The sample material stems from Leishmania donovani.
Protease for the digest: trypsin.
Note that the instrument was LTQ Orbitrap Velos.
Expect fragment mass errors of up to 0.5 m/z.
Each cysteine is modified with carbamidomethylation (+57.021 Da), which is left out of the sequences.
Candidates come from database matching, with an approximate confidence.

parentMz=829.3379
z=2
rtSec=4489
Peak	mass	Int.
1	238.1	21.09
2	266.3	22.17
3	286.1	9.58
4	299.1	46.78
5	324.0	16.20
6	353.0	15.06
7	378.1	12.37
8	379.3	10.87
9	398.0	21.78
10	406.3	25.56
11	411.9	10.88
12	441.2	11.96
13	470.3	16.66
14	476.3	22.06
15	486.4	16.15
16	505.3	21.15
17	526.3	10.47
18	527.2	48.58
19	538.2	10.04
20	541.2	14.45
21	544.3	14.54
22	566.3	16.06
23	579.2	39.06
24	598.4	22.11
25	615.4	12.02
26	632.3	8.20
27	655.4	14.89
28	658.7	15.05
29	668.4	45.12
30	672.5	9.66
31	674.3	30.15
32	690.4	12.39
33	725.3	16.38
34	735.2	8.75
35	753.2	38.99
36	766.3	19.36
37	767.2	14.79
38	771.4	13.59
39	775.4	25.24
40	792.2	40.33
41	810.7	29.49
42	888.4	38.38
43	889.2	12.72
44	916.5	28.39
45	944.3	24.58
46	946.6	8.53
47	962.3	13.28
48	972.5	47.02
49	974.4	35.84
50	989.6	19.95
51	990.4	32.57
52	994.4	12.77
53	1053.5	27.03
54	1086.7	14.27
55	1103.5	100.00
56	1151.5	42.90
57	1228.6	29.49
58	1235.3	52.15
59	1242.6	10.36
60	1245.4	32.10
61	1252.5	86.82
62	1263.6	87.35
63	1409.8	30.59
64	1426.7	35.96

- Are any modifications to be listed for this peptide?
  None to report.

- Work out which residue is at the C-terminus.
  That is lysine (K).

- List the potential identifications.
  CAYCNTGYYVSDGK
Estimated confidence: confident

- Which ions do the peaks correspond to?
  406.3 is y4 | 505.3 is y5 | 538.2 is b4-NH3 | 632.3 is y11(2+) | 668.4 is y6 | 753.2 is b6-NH3 | 888.4 is y8 | 972.5 is b8-H2O or y9-NH3 | 989.6 is y9 | 990.4 is b8 | 1103.5 is y10 | 1252.5 is b10 | 1263.6 is y11 | 1426.7 is y12